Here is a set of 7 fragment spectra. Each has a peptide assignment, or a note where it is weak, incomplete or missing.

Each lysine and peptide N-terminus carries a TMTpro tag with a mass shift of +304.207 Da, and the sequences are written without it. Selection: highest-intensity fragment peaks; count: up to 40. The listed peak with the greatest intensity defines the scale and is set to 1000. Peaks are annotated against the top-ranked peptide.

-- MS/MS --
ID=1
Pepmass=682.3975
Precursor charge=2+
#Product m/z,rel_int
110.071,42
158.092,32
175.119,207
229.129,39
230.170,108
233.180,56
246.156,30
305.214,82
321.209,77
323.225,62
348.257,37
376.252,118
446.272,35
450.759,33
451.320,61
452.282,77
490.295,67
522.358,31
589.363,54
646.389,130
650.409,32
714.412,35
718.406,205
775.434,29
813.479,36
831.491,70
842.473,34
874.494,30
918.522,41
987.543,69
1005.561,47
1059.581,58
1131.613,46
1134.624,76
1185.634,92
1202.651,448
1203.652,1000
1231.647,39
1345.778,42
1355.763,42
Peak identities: y_1-NH3 = 158.092 | y_1 = 175.119 | y_2-NH3 = 229.129 | y_2 = 246.156 | cleaved tag = 305.214 | b_2 = 490.295 | b_3 = 589.363 | y_7 = 775.434 | y_8 = 874.494 | b_7-H2O = 987.543 | b_7 = 1005.561
Match: GQVDSTILAR (confidence 0.80); or another sequence or form (confidence 0.20)
Observed mass: 1362.780 Da

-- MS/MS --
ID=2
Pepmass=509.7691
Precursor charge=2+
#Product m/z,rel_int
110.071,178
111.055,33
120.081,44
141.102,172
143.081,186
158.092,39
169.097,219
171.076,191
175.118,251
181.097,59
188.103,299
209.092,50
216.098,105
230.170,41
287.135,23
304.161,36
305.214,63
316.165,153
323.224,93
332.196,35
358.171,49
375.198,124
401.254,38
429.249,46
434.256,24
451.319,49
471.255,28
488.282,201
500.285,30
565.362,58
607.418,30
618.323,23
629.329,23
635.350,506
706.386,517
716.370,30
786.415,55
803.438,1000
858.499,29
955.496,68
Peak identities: nothing assigned
Match: no peptide assigned
Observed mass: 1017.524 Da

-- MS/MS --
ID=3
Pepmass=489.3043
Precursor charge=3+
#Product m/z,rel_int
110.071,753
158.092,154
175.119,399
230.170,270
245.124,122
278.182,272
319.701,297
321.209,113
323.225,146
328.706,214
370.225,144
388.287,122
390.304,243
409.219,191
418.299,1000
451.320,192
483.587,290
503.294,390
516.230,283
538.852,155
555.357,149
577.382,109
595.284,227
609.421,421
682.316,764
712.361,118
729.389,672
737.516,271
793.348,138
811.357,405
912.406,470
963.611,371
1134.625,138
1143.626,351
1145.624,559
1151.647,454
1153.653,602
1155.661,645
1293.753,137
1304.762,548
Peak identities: y_1-NH3 = 158.092 | y_1 = 175.119 | y_2-NH3 = 245.124 | y_4 = 503.294 | b_4^2 = 538.852 | y_6-NH3 = 712.361 | y_6 = 729.389 | b_1 = 737.516 | b_3 = 963.611
Match: KPELQSR (confidence 0.70); or another sequence or form (confidence 0.30)
Observed mass: 1464.891 Da

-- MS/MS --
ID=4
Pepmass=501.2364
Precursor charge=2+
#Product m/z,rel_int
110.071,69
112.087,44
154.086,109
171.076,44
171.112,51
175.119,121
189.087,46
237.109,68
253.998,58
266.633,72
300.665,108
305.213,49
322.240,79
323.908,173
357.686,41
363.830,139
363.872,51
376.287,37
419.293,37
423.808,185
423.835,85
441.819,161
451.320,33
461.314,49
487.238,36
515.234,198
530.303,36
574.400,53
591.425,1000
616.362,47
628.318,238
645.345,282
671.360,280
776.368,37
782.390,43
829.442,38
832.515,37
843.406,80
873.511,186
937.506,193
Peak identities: nothing assigned
Match: none found
Observed mass: 1000.458 Da

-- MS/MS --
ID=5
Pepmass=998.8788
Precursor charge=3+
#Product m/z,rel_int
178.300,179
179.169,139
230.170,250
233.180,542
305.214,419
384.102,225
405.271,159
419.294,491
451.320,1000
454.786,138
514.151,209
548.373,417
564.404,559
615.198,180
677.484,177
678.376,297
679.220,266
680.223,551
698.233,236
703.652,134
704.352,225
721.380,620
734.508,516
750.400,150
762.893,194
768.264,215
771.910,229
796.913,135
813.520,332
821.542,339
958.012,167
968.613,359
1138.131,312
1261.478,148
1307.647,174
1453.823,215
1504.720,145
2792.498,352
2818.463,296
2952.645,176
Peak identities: nothing assigned
Match: no confident match
Observed mass: 2993.615 Da

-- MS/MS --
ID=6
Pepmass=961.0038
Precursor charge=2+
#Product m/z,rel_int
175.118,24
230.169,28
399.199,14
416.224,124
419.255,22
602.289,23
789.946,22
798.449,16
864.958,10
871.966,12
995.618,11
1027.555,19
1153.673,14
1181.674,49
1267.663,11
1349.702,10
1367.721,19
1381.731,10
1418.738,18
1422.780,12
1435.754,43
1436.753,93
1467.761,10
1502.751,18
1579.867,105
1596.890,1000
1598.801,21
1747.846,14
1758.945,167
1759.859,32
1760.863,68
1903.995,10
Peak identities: nothing assigned
Match: unknown
Observed mass: 1919.993 Da

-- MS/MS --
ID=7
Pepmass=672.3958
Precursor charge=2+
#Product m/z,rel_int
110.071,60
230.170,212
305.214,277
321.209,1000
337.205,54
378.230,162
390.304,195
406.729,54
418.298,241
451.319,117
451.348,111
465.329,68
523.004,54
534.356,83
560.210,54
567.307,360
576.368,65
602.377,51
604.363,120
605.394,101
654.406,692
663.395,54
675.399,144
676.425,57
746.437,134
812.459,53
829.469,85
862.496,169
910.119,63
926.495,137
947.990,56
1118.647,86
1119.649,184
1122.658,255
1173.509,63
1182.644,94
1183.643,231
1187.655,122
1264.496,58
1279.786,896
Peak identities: cleaved tag = 305.214 | a_1 = 390.304 | b_1 = 418.298 | y_1 = 451.319 | y_2-CH4SO = 534.356 | a_3 = 576.368 | b_3 = 604.363 | y_3-CH4SO = 605.394 | parent-H2O^2 = 663.395 | b_4 = 675.399 | b_5 = 746.437 | b_6-CH4SO = 829.469 | y_6-CH4SO = 862.496 | y_6 = 926.495
Match: IGEAAM[Oxidation]K (confidence 0.80); or another sequence or form (confidence 0.20)
Observed mass: 1342.777 Da

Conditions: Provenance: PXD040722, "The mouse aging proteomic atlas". Source species: Mus musculus. Cleaved with trypsin. For these measurements the instrument was Orbitrap Fusion Lumos.